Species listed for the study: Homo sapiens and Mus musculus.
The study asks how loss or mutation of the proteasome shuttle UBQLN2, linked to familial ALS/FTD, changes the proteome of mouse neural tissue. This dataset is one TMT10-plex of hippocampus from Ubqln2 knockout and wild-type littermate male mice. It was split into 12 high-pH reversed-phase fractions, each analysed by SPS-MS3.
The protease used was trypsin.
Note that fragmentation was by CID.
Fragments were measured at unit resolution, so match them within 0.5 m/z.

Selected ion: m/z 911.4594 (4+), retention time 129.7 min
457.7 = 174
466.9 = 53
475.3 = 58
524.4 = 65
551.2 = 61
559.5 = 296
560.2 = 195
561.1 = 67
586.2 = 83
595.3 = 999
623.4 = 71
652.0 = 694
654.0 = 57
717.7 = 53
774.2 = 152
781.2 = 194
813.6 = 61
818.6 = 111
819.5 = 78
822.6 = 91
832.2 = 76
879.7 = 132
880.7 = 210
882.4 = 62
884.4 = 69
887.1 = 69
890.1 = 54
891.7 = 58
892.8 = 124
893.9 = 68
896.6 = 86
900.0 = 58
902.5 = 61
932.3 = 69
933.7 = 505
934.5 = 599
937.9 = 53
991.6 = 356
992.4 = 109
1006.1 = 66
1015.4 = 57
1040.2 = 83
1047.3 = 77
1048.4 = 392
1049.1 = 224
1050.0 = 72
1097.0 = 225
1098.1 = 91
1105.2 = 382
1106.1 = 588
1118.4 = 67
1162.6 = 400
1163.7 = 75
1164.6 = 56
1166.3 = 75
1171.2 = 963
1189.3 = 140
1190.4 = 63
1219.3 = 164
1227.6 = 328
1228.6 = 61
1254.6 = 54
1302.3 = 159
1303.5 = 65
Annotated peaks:
475.3,y4^2
595.3,b11^2
774.2,b6 or b14^2
781.2,y16^3
818.6,y17^3
879.7,b16-H2O^2
932.3,b8
991.6,y13^2
1047.3,b9
1048.4,y14^2
1097.0,y15-NH3^2 or y15-H2O^2
1105.2,y15^2
1171.2,y16^2
1189.3,b11
1190.4,b11 13C
1227.6,y17^2
1302.3,b12
1303.5,b12 13C
Top hit: [+229.1629]-GAESAESADAAIMNNDPNFTETIDESK[+229.1629]K[+229.1629]
Confidence: 0.90
Chemical formula: C145[13C]12H251N36[15N]3O57S
Backbone bonds with an ion: 8 of 27
Precursor neutral mass: 3641.808 Da
Stretches of unproven order: G1-A8, D16-D24, E25-K28